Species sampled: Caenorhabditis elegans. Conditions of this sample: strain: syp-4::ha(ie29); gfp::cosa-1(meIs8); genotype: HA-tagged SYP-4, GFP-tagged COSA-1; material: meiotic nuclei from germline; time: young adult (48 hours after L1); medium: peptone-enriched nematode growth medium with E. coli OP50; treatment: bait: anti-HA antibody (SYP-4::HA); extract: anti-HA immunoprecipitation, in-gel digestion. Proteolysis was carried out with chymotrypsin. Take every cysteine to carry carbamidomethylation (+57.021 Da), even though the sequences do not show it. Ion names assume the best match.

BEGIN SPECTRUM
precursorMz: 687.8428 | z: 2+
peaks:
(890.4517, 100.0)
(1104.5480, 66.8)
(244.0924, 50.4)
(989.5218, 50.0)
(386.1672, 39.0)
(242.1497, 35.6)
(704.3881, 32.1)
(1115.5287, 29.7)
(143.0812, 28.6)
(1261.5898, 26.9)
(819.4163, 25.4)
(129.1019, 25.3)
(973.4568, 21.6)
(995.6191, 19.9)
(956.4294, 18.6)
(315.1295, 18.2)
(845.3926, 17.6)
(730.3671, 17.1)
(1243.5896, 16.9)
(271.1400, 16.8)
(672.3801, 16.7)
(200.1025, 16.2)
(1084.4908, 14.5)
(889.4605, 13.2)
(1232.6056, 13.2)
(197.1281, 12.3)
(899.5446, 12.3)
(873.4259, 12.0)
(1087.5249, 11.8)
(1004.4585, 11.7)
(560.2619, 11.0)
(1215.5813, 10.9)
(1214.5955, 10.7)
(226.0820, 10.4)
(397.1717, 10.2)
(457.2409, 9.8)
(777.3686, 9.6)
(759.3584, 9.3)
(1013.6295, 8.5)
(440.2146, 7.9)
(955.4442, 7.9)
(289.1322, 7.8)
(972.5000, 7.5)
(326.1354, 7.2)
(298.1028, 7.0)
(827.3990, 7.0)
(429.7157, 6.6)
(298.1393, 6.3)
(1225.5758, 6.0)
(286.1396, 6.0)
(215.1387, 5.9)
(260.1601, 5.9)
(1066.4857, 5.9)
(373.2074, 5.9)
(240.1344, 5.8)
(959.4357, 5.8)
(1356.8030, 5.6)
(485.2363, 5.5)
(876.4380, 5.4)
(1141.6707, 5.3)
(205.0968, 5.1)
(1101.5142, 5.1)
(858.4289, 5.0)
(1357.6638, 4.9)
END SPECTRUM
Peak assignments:
260.16,y2 +QL
704.39,y5 +RCK
819.42,y6 +D
890.45,y7 +A
989.52,y8 +V
1104.55,y9 +D
1232.61,y10 +Q
143.08,b2 +AA
271.14,b3 +Q
386.17,b4 +D
485.24,b5 +V
827.40,b8 +ADR
1115.53,b10 +CK
1243.59,b11 +Q
242.15,y2-H2O
873.43,y7-NH3
972.50,y8-NH3
1087.52,y9-NH3
1214.60,y10-H2O
1215.58,y10-NH3
1225.58,b11-H2O
457.24,a5
200.10,internal-AQ
244.09,internal-QD
286.14,internal-DVA
289.13,internal-CK
315.13,internal-AQD
560.26,internal-DRCK
Top candidate: AAQDVADRCKQL (prob. 99%)
PTMs: only the fixed ones | Precursor mass error: -0.8 ppm | Share of listed intensity explained: 63% | Bonds covered: 9 of 11 | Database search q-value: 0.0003 | Protein match: Small ribosomal subunit protein uS11 (rps-14, P48150) | Location: 78-89 | Species: Caenorhabditis elegans | Observed mass: 1373.671 Da | Residues the ladder does not order: C9-K10